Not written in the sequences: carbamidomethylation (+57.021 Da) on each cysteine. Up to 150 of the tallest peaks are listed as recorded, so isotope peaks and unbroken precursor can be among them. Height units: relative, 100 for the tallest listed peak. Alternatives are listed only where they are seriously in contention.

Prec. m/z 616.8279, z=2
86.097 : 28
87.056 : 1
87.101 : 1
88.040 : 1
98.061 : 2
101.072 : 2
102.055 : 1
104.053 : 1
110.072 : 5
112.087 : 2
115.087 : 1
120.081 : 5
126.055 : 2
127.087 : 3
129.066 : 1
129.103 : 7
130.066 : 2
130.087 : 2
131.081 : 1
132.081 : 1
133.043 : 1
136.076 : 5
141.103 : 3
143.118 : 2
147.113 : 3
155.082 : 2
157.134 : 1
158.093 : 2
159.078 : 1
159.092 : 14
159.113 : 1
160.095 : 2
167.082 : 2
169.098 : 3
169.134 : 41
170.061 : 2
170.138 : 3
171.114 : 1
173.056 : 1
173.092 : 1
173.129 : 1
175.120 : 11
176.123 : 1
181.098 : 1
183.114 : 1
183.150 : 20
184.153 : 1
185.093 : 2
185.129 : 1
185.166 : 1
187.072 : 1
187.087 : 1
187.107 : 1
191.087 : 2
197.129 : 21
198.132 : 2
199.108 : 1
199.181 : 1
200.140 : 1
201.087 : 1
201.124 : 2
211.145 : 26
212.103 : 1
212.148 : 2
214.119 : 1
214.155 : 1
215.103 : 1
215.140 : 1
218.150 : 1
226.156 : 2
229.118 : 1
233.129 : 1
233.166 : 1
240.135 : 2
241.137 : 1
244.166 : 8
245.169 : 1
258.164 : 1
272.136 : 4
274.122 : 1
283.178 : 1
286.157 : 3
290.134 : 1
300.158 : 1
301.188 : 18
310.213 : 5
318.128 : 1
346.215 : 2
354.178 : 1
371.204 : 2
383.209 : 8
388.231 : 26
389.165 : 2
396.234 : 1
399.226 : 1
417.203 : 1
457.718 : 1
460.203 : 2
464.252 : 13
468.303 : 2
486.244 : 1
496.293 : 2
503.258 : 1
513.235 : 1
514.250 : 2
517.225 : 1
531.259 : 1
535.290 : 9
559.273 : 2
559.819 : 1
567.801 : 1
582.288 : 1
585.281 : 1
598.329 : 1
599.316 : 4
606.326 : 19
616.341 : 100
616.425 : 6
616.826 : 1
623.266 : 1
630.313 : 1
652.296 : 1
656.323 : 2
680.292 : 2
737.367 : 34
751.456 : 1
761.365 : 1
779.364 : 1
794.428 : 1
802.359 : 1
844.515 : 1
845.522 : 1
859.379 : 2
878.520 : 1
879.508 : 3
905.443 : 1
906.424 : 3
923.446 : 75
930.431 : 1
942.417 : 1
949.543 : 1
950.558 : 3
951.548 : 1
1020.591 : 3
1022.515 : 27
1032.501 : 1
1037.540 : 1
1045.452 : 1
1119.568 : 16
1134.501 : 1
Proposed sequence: LPVWMAAYGPK
P(correct): 0.99
Modified residues: none | Monoisotopic mass: 1231.6424 Da | Mass error: -0.9 ppm | Protein: F420-dependent glucose-6-phosphate dehydrogenase (fgd3, A0ABY3YWT6) | Protein positions: 146-156 | Organism: Streptomyces rimosus
Assignments: {"86.097": "immonium L/I", "87.101": "immonium L/I iso1", "104.053": "immonium M", "127.087": "int GP-CO", "129.103": "y1-H2O", "130.087": "y1-NH3", "136.076": "immonium Y", "147.113": "y1", "155.082": "int GP", "159.092": "immonium W", "160.095": "immonium W iso1", "169.134": "int PV-CO", "170.138": "int PV-CO iso1", "183.150": "a2", "184.153": "a2 iso1", "197.129": "int PV", "198.132": "int PV iso1", "211.145": "b2", "212.148": "b2 iso1", "226.156": "y2-H2O", "244.166": "y2", "245.169": "y2 iso1", "274.122": "int MAA", "283.178": "y3-H2O", "286.157": "int VW", "290.134": "int WM-CO", "301.188": "y3", "310.213": "b3", "318.128": "int WM", "383.209": "int PVW", "389.165": "int WMA", "460.203": "int WMAA", "464.252": "y4", "496.293": "b4", "514.250": "int PVWM", "535.290": "y5", "606.326": "y6", "656.323": "int PVWMAA", "737.367": "y7", "906.424": "y8-NH3", "923.446": "y8", "1022.515": "y9", "1119.568": "y10"}

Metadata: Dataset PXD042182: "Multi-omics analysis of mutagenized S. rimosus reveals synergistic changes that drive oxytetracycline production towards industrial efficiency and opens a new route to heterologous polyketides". Sampled organism(s): Streptomyces rimosus subsp. rimosus. Recorded for this sample: material: cells. Digestion: trypsin. Instrument = Q Exactive HF. The software merged each recognised isotope cluster into one peak at charge 1.